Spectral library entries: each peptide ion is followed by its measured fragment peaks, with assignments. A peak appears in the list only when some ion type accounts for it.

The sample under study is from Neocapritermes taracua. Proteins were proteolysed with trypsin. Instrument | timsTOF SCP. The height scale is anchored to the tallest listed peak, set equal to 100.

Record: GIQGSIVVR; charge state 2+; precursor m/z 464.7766
274.185 18 y2+
356.191 3 b4+
357.207 5 int(GSIV)
373.251 23 y3+
486.331 14 y4+
573.369 16 y5+
630.386 100 y6+
740.434 25 y7-H2O+
741.413 20 y7-NH3+
758.442 63 y7+
P(correct): 0.99

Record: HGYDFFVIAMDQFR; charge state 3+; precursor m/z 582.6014
358.146 6 b3+
432.227 2 y3-H2O+
433.216 4 y3-NH3+
450.241 32 y3+
473.172 25 b4+
548.234 4 y4-NH3+
565.266 46 y4+
592.244 20 a5+
602.228 5 b5-H2O+
620.239 66 b5+
678.298 1 y5-H2O+
696.304 77 y5+
739.311 19 a6+
767.305 94 b6+
767.341 100 y6+
848.360 5 b7-H2O+
866.373 66 b7+
880.422 47 y7+
979.486 11 y8+
P(correct): 0.99

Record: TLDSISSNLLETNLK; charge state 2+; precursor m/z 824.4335
316.146 16 int(LDS)
330.163 44 b3+
399.184 54 b4-H2O+
417.194 67 b4+
475.280 46 y4+
502.281 37 a5+
512.265 66 b5-H2O+
530.276 26 b5+
599.297 15 b6-H2O+
604.323 58 y5+
617.308 21 b6+
704.335 6 b7+
717.406 40 y6+
815.427 17 parent-H2O++
818.381 6 b8+
830.486 16 y7+
944.537 16 y8+
1031.563 20 y9+
1118.599 44 y10+
1231.676 6 y11+
1415.718 10 y13-H2O+
1647.863 100 parent+
P(correct): 0.99